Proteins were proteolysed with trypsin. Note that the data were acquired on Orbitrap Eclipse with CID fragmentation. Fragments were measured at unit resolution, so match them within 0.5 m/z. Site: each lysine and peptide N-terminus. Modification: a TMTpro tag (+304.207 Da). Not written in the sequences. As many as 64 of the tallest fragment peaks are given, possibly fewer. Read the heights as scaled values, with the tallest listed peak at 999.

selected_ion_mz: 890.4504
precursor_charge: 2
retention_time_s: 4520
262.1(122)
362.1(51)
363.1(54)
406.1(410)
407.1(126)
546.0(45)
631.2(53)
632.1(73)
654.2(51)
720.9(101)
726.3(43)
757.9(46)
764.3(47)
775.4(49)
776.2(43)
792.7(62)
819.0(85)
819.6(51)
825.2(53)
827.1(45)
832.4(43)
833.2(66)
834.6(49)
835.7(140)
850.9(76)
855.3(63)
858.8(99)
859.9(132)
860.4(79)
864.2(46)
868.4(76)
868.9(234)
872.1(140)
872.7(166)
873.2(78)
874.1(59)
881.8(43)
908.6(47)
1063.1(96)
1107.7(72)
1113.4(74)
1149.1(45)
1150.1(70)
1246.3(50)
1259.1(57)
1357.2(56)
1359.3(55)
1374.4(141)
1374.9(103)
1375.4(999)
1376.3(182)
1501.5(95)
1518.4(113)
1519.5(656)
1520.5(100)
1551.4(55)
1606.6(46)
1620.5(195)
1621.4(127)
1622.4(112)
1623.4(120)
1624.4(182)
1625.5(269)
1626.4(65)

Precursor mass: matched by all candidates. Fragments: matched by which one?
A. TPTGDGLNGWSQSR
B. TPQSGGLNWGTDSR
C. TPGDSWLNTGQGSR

B (TPQSGGLNWGTDSR).

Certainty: very high, 99%
Ion assignments: 262.1 [y2], 406.1 [b1], 407.1 [b1 13C], 631.2 [b3], 720.9 [y6], 775.4 [b5], 832.4 [b6], 1374.4 [y13], 1501.5 [b12-NH3], 1518.4 [b12]